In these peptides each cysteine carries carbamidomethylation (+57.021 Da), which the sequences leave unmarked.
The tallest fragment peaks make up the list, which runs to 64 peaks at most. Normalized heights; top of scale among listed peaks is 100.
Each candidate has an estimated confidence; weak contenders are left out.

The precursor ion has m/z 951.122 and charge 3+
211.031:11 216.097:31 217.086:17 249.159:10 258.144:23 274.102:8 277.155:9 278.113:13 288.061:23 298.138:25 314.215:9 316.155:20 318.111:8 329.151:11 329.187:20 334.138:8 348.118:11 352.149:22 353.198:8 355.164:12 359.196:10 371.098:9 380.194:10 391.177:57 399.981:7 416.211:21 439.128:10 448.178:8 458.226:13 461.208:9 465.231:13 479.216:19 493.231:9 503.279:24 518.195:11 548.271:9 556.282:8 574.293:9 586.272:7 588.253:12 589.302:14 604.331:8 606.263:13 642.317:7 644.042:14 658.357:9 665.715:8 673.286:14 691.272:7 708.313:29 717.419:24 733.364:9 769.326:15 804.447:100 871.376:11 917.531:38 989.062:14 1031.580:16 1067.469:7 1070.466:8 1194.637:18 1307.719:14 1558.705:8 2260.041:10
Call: TNLSYEYCDLEGVLYNISLTDLQK
Match confidence: firm
Could also be: -
PTMs: only the fixed ones | Formula: C126H195N29O44S | Share of listed intensity explained: 44% | Source protein: Cytochrome B pre-mRNA-processing protein 2 (CBP2, P03874) | Protein's organism: Saccharomyces cerevisiae | Measured neutral mass: 2850.344 Da | Order not shown by the fragments: T1-N2, Y5-E6, C8-V13, D21-K24
Peak labels: b2+ (216.097); y2-NH3+ (258.144); b3+ (329.187); b4+ (416.211); int. YCD (439.128); int. TDLQ (458.226); int. LSYE (493.231); y4+ (503.279); int. CDLE (518.195); y10-NH3++ (589.302); y5+ (604.331); b6+ (708.313); y6+ (717.419); y7+ (804.447); b7+ (871.376); y8+ (917.531); y9+ (1031.580); y10+ (1194.637); y11+ (1307.719)

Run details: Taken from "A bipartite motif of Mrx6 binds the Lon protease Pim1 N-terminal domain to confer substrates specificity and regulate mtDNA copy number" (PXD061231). The analysed material came from Saccharomyces cerevisiae. The sample: material: mitochondria. For digestion, trypsin was used. What were the spectra measured on? impact II. The peak lists were processed by MaxQuant, which moves fragments of known charge to their 1+ m/z.